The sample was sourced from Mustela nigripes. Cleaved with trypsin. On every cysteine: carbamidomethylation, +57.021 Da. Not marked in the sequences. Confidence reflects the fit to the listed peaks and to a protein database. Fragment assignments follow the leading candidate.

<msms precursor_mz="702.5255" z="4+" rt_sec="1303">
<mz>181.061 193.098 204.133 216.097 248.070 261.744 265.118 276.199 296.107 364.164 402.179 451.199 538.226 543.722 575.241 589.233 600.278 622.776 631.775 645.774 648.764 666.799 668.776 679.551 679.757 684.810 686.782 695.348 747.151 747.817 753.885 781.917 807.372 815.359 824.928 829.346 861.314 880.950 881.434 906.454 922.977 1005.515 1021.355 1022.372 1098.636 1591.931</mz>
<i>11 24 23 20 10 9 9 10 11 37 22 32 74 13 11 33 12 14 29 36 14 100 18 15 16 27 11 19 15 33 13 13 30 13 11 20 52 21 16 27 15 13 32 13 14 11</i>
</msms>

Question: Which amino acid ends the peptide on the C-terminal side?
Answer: Residue: lysine (K).

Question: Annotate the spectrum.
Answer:
m/z 204.133: y2 +GK
m/z 364.164: y3 +C
m/z 451.199: y4 +S
m/z 538.226: y5 +S
m/z 861.314: y7 +CY
m/z 1021.355: y8 +C
m/z 815.359: b6
m/z 589.233: b9^2+ +SDC
m/z 645.774: b10^2+ +I
m/z 747.817: b12^2+ +FG
m/z 829.346: b13^2+ +Y

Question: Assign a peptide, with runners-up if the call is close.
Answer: NKCQFHSDCIFGYECCYSSCGK (almost certain, 99%)

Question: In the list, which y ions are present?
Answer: y2, y3, y4, y5, y7 and y8.

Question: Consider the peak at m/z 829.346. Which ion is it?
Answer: The peak at m/z 829.346 comes from b13^2+, that is, the first 13 residues (NKCQFHSDCIFGY), charge 2+.

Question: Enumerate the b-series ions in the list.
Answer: b6, b9, b10, b12 and b13.